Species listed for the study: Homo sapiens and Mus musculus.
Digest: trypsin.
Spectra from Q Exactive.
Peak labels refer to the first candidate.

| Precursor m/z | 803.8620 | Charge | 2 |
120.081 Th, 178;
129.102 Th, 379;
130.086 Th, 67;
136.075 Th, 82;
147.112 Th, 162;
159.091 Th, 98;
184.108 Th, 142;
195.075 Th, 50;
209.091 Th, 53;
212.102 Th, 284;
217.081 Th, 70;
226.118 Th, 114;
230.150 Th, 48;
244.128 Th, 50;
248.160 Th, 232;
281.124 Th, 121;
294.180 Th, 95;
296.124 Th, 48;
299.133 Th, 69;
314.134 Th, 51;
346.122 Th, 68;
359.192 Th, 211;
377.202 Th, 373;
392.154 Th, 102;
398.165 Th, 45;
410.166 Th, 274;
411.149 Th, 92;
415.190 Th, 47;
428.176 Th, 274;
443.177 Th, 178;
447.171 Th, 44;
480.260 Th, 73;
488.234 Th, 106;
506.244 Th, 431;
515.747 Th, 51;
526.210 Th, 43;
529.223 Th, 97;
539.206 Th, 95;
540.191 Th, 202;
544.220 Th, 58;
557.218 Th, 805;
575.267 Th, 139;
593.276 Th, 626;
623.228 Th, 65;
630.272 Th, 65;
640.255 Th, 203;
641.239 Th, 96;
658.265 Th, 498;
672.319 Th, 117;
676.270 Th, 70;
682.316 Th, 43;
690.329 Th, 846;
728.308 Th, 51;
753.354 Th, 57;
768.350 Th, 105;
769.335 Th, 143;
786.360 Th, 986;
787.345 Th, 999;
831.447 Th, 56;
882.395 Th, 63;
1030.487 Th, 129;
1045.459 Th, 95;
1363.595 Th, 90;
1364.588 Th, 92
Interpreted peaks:
m/z 147.112: y1
m/z 294.180: y2
m/z 480.260: y3
m/z 682.316: y5
m/z 753.354: y6
m/z 882.395: y7
m/z 1045.459: y8
m/z 1363.595: y11
m/z 244.128: b2
m/z 415.190: b4
m/z 129.102: y1-H2O
m/z 130.086: y1-NH3
m/z 226.118: b2-H2O
m/z 398.165: b4-NH3
m/z 120.081: immonium F
m/z 136.075: immonium Y
m/z 159.091: immonium W
m/z 1364.588: y11 isotope
Likeliest peptide: DKGNFYEASDWFK
Probability correct: 90%
Calculated mass: 1605.7100 Da
Mass error: -0.3 ppm
Backbone bonds with an ion: 9 of 12
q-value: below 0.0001
Measured neutral mass: 1605.709 Da
Order not fixed by the main ion series: D1-K2, G3-N4, S9-D10